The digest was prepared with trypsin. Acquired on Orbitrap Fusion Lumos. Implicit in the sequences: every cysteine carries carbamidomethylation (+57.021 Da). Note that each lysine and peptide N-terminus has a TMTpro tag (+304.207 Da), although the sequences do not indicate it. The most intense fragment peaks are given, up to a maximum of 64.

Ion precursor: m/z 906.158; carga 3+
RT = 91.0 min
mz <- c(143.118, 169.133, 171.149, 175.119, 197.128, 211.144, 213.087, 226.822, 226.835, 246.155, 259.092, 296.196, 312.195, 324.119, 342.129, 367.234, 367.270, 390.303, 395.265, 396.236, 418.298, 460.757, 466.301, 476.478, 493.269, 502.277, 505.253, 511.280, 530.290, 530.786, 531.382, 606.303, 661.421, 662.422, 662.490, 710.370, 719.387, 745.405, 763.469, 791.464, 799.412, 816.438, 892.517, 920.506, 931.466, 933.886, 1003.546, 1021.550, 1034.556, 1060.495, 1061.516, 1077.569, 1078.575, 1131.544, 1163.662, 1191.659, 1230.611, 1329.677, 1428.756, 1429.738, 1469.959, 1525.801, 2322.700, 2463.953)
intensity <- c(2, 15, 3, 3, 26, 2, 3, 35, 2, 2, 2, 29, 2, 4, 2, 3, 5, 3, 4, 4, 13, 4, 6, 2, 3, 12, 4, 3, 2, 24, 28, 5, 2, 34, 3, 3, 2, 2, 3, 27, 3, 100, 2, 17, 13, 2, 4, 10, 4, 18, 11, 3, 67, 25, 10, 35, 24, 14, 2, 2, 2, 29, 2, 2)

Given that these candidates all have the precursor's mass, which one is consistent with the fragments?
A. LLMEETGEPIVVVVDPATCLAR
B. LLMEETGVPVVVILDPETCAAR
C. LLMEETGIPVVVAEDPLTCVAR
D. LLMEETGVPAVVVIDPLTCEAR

It's C: LLMEETGIPVVVAEDPLTCVAR. For the b and y ions, the match counts are 9 for A, 9 for B, 20 for C and 9 for D.

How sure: 99%
Matched peaks: 169.133 [int PV-CO] | 175.119 [y1+] | 197.128 [int PV] | 211.144 [int IP] | 213.087 [int DP] | 246.155 [y2+] | 259.092 [int EE] | 296.196 [int PVV] | 324.119 [int EDP-H2O] | 342.129 [int EDP] | 367.234 [int GIPV] | 390.303 [a1+] | 395.265 [int PVVV] | 418.298 [b1+] | 466.301 [int PVVVA] | 505.253 [y4+] | 531.382 [b2+] | 606.303 [y5+] | 662.422 [b3+] | 719.387 [y6+] | 763.469 [a4+] | 791.464 [b4+] | 799.412 [y7-NH3+] | 816.438 [y7+] | 892.517 [a5+] | 920.506 [b5+] | 931.466 [y8+] | 1003.546 [b6-H2O+] | 1021.550 [b6+] | 1078.575 [b7+] | 1131.544 [y10+] | 1163.662 [a8+] | 1191.659 [b8+] | 1230.611 [y11+] | 1329.677 [y12+] | 1428.756 [y13+] | 1525.801 [y14+]